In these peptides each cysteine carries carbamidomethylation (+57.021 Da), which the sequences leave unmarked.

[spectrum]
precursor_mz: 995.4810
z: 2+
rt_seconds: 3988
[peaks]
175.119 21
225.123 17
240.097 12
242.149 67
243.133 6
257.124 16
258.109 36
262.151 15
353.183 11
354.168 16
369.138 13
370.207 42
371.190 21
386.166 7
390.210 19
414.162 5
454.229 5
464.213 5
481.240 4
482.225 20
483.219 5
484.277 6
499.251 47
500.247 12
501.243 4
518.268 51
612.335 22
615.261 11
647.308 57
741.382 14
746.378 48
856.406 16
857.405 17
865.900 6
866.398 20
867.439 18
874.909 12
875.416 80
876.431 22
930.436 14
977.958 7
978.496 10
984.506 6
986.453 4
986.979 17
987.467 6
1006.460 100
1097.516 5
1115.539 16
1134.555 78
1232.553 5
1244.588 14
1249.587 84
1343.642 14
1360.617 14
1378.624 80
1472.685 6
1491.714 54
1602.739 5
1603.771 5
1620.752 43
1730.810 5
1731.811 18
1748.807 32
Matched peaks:
175.12	y(1) +R
262.15	y(2) +S
390.21	y(3) +Q
518.27	y(4) +Q
647.31	y(5) +E
746.38	y(6) +V
875.42	y(7) +E
1006.46	y(8) +M
1134.56	y(9) +K
1249.59	y(10) +D
1378.62	y(11) +E
1491.71	y(12) +L
1620.75	y(13) +E
1748.81	y(14) +Q
874.91	y(14)++
242.15	b(2) +LQ
370.21	b(3) +Q
499.25	b(4) +E
612.34	b(5) +L
741.38	b(6) +E
856.41	b(7) +D
984.51	b(8) +K
1115.54	b(9) +M
1244.59	b(10) +E
1343.64	b(11) +V
1472.69	b(12) +E
501.24	y(4)-NH3
857.41	y(7)-H2O
1232.55	y(10)-NH3
1360.62	y(11)-H2O
1602.74	y(13)-H2O
1730.81	y(14)-H2O
865.90	y(14)-H2O++
866.40	y(14)-NH3++
930.44	y(15)-NH3++
225.12	b(2)-NH3
353.18	b(3)-NH3
481.24	b(4)-H2O
482.23	b(4)-NH3
1097.52	b(9)-H2O
240.10	internal QE-H2O
243.13	internal EL
257.12	internal QQ
258.11	internal QE
371.19	internal QEL
386.17	internal QQE
Ranking:
  LQQELEDKMEVEQQSR	0.99
Mods: none | Elemental formula: C81H136N24O32S | Calculated mass: 1988.9473 Da | Error: +0.1 ppm | Share of listed intensity explained: 87% | Cleavages seen: 14 of 15 | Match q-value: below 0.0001 | Organism: Mus musculus

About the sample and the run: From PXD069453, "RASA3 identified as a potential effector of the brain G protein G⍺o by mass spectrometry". organism=Mus musculus. Sample details: material: whole brain lysate immunoprecipitate; treatment: control IgG IP; extract: gel plug in-gel tryptic digest. Peptides were produced with trypsin as the protease. The instrument in this experiment was Q Exactive Plus.